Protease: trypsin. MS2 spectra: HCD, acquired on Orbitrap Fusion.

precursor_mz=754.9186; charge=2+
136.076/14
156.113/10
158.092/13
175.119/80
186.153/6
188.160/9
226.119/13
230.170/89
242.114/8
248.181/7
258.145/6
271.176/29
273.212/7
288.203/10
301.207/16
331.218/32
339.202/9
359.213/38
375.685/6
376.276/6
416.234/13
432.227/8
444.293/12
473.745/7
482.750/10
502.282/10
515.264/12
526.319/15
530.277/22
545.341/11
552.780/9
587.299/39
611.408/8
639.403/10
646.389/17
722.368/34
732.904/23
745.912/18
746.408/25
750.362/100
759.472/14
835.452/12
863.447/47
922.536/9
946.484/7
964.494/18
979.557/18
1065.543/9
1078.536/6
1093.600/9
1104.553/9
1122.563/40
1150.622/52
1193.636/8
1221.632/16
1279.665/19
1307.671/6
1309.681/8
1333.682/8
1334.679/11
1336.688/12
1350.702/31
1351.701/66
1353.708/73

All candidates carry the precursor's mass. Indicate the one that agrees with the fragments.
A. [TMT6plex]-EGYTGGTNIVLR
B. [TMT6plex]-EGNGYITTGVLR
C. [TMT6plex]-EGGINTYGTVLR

Option B. How many b and y ions does each candidate match? 8 for A, 20 for B and 10 for C.

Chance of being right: 0.99
Fragment annotation: 175.12 y1, 288.20 y2, 444.29 y4, 545.34 y5, 646.39 y6, 759.47 y7, 922.54 y8, 979.56 y9, 1093.60 y10, 1150.62 y11, 359.21 b1, 416.23 b2, 530.28 b3, 587.30 b4, 750.36 b5, 863.45 b6, 964.49 b7, 1065.54 b8, 1122.56 b9, 1221.63 b10, 158.09 y1-17, 271.18 y2-17, 946.48 b7-18, 1104.55 b9-18, 331.22 a1, 502.28 a3, 722.37 a5, 835.45 a6, 1193.64 a10, 745.91 parent-18^2, 746.41 parent-17^2, 258.15 internal-TGV, 136.08 immonium Y, 230.17 whole tag